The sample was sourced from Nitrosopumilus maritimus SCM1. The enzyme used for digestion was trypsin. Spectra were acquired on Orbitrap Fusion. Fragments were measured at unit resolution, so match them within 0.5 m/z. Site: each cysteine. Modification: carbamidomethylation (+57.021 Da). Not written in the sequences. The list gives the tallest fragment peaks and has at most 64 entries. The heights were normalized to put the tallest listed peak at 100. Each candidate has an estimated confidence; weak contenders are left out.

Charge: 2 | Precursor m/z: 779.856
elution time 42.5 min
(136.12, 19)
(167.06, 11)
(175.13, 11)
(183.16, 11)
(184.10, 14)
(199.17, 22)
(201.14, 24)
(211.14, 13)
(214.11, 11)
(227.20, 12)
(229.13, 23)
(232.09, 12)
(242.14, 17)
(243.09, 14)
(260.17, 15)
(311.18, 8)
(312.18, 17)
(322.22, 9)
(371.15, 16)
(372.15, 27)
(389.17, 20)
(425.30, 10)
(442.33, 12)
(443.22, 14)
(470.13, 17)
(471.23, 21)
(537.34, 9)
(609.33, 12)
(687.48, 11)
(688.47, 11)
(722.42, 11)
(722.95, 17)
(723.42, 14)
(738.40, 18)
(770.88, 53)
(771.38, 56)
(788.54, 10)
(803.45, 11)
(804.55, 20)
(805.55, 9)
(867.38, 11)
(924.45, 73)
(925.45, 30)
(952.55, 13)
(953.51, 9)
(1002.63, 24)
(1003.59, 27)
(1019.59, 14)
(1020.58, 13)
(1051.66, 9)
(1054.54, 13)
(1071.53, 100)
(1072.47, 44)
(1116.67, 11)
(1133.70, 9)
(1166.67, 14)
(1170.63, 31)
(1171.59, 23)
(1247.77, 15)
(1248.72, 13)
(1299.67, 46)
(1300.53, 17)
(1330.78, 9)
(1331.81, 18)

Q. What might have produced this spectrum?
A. {"QMEVFGEETWFR": "99%"}

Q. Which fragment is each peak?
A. 175.13 = y1 | 232.09 = a2 | 242.14 = b2-H2O | 260.17 = b2 | 322.22 = y2 | 371.15 = b3-H2O | 372.15 = b3-NH3 | 389.17 = b3 | 471.23 = b4-NH3 | 609.33 = y4 | 738.40 = y5 | 770.88 = parent-H2O^2+ | 803.45 = b7-H2O | 867.38 = y6 | 924.45 = y7 | 925.45 = y7 13C | 1054.54 = y8-NH3 | 1071.53 = y8 | 1072.47 = y8 13C | 1170.63 = y9 | 1171.59 = y9 13C | 1299.67 = y10 | 1300.53 = y10 13C

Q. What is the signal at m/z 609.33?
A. Assignment for m/z 609.33: y4, i.e. the last 4 residues (TWFR), charge 1+.